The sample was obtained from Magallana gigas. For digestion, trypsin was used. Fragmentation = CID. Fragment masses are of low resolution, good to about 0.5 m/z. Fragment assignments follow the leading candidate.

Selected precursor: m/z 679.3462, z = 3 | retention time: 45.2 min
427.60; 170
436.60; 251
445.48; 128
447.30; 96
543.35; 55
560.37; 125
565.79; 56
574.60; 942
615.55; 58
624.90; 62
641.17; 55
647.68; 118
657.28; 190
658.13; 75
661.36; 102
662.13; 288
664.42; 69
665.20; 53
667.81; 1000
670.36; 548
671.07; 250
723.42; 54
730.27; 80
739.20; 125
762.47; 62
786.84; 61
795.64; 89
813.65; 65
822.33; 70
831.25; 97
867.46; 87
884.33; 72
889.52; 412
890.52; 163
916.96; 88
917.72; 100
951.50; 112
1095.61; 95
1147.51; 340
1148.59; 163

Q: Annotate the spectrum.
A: b8^2 445.48; y5 447.30; y6 560.37; y11^2 574.60; y12^2 624.90; b12^2 657.28; y7 723.42; b13^2 739.20; b14^2 795.64; b15^2 831.25; b8 889.52; b8 M+1 890.52; b17^2 916.96; y9 951.50; y11 1147.51; y11 M+1 1148.59

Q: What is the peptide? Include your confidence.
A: LRGPYNSTPVNNYLAGDGK
ID confidence: firm

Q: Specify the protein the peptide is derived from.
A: Uncharacterized protein (CGI_10005225, K1Q0E7), residues 16 to 34.

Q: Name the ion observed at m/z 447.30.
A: You are looking at y5 at m/z 447.30, which corresponds to the last 5 residues (AGDGK), charge 1+.

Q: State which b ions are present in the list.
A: b8, b12, b13, b14, b15 and b17.